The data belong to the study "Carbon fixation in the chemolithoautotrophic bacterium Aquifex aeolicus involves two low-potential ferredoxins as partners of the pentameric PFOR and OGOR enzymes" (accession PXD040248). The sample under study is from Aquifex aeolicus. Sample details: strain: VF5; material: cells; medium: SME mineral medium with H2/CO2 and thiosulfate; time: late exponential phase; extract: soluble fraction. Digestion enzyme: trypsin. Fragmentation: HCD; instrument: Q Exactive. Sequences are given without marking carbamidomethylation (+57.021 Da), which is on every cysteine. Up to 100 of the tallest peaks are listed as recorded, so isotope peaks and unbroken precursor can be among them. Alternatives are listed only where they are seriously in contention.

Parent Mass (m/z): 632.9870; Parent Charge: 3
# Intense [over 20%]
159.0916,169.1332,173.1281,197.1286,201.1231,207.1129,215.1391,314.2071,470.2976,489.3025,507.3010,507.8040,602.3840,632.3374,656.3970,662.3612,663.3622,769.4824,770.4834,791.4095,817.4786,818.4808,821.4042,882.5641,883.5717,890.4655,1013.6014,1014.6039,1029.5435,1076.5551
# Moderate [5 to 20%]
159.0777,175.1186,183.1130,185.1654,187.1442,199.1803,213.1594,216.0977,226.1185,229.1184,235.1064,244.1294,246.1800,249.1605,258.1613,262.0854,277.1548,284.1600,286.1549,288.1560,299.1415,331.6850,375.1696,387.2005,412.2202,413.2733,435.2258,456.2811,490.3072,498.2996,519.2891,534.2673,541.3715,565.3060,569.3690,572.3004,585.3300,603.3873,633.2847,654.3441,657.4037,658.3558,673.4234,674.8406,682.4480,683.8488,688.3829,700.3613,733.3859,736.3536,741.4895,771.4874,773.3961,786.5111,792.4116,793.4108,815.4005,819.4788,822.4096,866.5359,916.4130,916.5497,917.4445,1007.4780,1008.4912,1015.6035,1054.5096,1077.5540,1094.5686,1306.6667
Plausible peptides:
1. MKEFWVWVEPFDRK, probability 90%
Molecular formula: C92H129N21O21S
Calculated monoisotopic mass: 1895.9393 Da
Mass error: -0.0 ppm
Share of listed intensity explained: 20%
Cleavages seen: 5 of 13
Protein match: 3-dehydroquinate synthase homolog (aq_1922, O67751)
Location: 1-14
Protein's organism: Aquifex aeolicus
Peaks accounted for:
- y(5), 662.3612
- W immonium, 159.0916
- y(6), 791.4095
- y(7), 890.4655
- b(6), 821.4042
- y(5) isotope, 663.3622
- y(8), 1076.5551
- y(6)-H2O, 773.3961
- y(5)++, 331.6850
- b(7), 1007.4780
- y(6) isotope, 792.4116
- y(6)-H2O++, 387.2005
- b(6) isotope, 822.4096
- y(4), 565.3060
- a(6), 793.4108
- y(8) isotope, 1077.5540
Looks chimeric with: SLIVKDIIPVSQLGSVVK/3 at m/z 632.39, with b(2) 201.1231, y(2) 246.1800, b(3) 314.2071, b(4) 413.2733, y(5) 489.3025, b(5) 541.3715, y(6) 602.3840, b(6) 656.3970, b(7) 769.4824, y(8) 817.4786, b(8) 882.5641, y(9) 916.5497, y(10) 1013.6014